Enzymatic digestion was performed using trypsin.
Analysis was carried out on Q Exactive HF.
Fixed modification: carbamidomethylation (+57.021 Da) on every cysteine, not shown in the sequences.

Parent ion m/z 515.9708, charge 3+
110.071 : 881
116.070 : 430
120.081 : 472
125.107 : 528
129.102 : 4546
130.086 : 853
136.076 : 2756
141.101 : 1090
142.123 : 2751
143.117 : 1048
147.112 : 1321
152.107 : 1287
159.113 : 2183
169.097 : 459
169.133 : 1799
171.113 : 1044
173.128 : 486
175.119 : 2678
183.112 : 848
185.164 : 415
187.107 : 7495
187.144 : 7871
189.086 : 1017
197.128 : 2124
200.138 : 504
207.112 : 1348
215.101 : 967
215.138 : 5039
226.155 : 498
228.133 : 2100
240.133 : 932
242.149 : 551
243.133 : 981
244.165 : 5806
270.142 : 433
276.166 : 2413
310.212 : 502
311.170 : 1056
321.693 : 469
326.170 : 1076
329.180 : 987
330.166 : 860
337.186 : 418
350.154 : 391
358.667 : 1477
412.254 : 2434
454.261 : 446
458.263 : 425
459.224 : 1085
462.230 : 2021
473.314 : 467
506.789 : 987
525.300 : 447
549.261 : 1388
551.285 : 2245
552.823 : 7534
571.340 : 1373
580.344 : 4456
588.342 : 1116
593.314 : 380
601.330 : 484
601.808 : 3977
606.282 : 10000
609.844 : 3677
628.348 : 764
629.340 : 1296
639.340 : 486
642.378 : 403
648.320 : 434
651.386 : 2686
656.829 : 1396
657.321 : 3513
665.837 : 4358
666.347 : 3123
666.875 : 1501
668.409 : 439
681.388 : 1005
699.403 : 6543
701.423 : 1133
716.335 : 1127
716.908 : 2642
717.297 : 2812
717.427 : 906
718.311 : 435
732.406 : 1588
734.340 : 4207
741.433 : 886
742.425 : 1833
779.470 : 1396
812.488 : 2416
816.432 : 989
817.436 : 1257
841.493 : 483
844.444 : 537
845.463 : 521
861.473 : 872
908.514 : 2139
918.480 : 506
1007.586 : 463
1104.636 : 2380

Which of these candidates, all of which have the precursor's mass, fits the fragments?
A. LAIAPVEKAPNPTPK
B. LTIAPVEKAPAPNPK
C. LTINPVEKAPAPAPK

Select C (LTINPVEKAPAPAPK). Matches (b and y ions) = 6 for A, 6 for B and 14 for C.

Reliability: very high, 99%
Fragment assignments: 187.144: a2, 552.823: y11 2+, 244.165: y2, 215.138: b2, 129.102: y1-H2O, 580.344: y6, 609.844: y12 2+, 651.386: y7, 716.908: y14 2+, 412.254: y4, 1104.636: y11, 908.514: y9, 197.128: b2-H2O, 779.470: y8, 147.112: y1, 326.170: PVE internal, 311.170: NPV internal, 329.180: TIN internal, 240.133: APA internal, 130.086: y1-NH3, 242.149: y5 2+, 310.212: b3-H2O, 226.155: y2-H2O, 601.330: y12-NH3 2+, 1007.586: y10, 525.300: PVEKA internal, 454.261: PVEK internal, 337.186: APAP internal
Probable second peptide in the scan: KSELLAGIQGSGETR (3+, m/z 515.95): 175.119: y1, 276.166: y2, 462.230: y4, 549.261: y5, 571.340: b5, 606.282: y6, 642.378: b6, 699.403: b7, 734.340: y7, 812.488: b8